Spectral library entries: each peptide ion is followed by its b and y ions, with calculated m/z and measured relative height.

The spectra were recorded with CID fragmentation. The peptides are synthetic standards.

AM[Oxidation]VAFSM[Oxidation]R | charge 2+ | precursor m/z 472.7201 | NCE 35
175.119: 19 [y_1]
219.080: 424 [b_2]
278.631: 2 [y_4++]
314.150: 2 [y_5++]
318.148: 398 [b_3]
322.154: 35 [y_2]
363.684: 11 [y_6++]
389.185: 244 [b_4]
409.186: 255 [y_3]
437.202: 84 [y_7++]
536.254: 138 [b_5]
556.255: 476 [y_4]
623.286: 17 [b_6]
627.292: 837 [y_5]
726.360: 999 [y_6]
770.321: 23 [b_7]

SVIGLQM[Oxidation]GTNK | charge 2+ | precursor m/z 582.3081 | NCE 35
187.108: 52 [b_2]
261.156: 28 [y_2]
300.192: 73 [b_3]
357.213: 34 [b_4]
362.203: 14 [y_3]
404.205: 8 [y_7++]
419.225: 77 [y_4]
432.716: 11 [y_8++]
470.297: 75 [b_5]
489.258: 999 [y_9++]
538.792: 11 [y_10++]
566.260: 86 [y_5]
598.356: 23 [b_6]
694.319: 176 [y_6]
745.391: 57 [b_7]
802.413: 13 [b_8]
807.403: 50 [y_7]
864.424: 381 [y_8]
903.460: 24 [b_9]
977.508: 94 [y_9]
1017.503: 28 [b_10]

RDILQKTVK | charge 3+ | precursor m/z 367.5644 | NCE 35
136.571: 4 [b_2++]
147.113: 256 [y_1]
174.118: 6 [y_3++]
238.166: 48 [y_4++]
246.181: 44 [y_2]
249.655: 49 [b_4++]
272.135: 675 [b_2]
302.195: 51 [y_5++]
313.685: 27 [b_5++]
347.229: 483 [y_3]
358.737: 81 [y_6++]
377.732: 46 [b_6++]
385.219: 999 [b_3]
415.279: 965 [y_7++]
428.256: 194 [b_7++]
472.792: 14 [y_8++]
475.324: 446 [y_4]
477.790: 421 [b_8++]
498.303: 738 [b_4]
603.382: 356 [y_5]
626.362: 435 [b_5]
716.466: 27 [y_6]
754.457: 91 [b_6]
829.551: 2 [y_7]

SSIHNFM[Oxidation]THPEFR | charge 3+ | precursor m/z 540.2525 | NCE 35
175.071: 37 [b_2]
175.119: 37 [y_1]
213.111: 9 [b_4++]
226.119: 4 [y_3++]
270.132: 64 [b_5++]
274.645: 71 [y_4++]
288.155: 13 [b_3]
322.187: 370 [y_2]
343.174: 43 [y_5++]
343.666: 43 [b_6++]
393.698: 28 [y_6++]
417.184: 24 [b_7++]
425.214: 128 [b_4]
451.230: 47 [y_3]
467.216: 59 [y_7++]
467.708: 59 [b_8++]
536.237: 3 [b_9++]
540.750: 1 [y_8++]
548.283: 650 [y_4]
584.764: 9 [b_10++]
597.772: 702 [y_9++]
649.285: 301 [b_11++]
666.301: 999 [y_10++]
685.342: 75 [y_5]
686.326: 49 [b_6]
722.819: 171 [b_12++]
722.843: 171 [y_11++]
766.359: 20 [y_12++]
786.389: 63 [y_6]
833.361: 41 [b_7]
933.425: 24 [y_7]
934.409: 50 [b_8]
1071.468: 14 [b_9]
1080.493: 17 [y_8]
1194.536: 5 [y_9]

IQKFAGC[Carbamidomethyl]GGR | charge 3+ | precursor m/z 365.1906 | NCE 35
116.574: 1 [y_2++]
145.085: 1 [y_3++]
175.119: 4 [y_1]
185.626: 1 [b_3++]
225.100: 75 [y_4++]
232.140: 6 [y_2]
242.150: 114 [b_2]
253.611: 17 [y_5++]
259.160: 3 [b_4++]
289.129: 86 [y_6++]
289.162: 86 [y_3]
294.679: 9 [b_5++]
323.190: 5 [b_6++]
362.663: 1 [y_7++]
370.245: 3 [b_3]
403.205: 11 [b_7++]
426.711: 999 [y_8++]
449.193: 32 [y_4]
460.226: 3 [b_9++]
490.740: 574 [y_9++]
506.214: 54 [y_5]
517.313: 4 [b_4]
577.251: 28 [y_6]
588.350: 7 [b_5]
645.372: 4 [b_6]
724.320: 60 [y_7]
805.403: 1 [b_7]
852.414: 1 [y_8]
862.424: 1 [b_8]

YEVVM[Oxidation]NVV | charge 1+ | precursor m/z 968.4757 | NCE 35
293.113: 4 [b_2]
331.198: 3 [y_3]
392.182: 19 [b_3]
478.233: 51 [y_4]
491.250: 16 [b_4]
577.301: 36 [y_5]
638.285: 70 [b_5]
676.370: 24 [y_6]
752.328: 129 [b_6]
805.412: 9 [y_7]
851.397: 999 [b_7]

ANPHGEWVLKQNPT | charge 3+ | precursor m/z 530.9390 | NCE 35
186.087: 65 [b_2]
210.603: 1 [b_4++]
217.118: 107 [y_2]
283.140: 3 [b_3]
294.161: 4 [y_5++]
331.161: 11 [y_3]
350.703: 83 [y_6++]
396.675: 47 [b_7++]
400.237: 34 [y_7++]
420.199: 14 [b_4]
446.209: 255 [b_8++]
459.220: 33 [y_4]
477.220: 14 [b_5]
493.277: 41 [y_8++]
502.751: 257 [b_9++]
566.799: 20 [b_10++]
586.309: 11 [y_10++]
587.315: 115 [y_5]
606.263: 33 [b_6]
630.828: 47 [b_11++]
654.838: 9 [y_11++]
687.849: 999 [b_12++]
700.399: 242 [y_6]
703.365: 209 [y_12++]
736.376: 11 [b_13++]
760.386: 7 [y_13++]
792.342: 48 [b_7]
799.467: 17 [y_7]
891.411: 65 [b_8]
1004.495: 19 [b_9]
1132.590: 3 [b_10]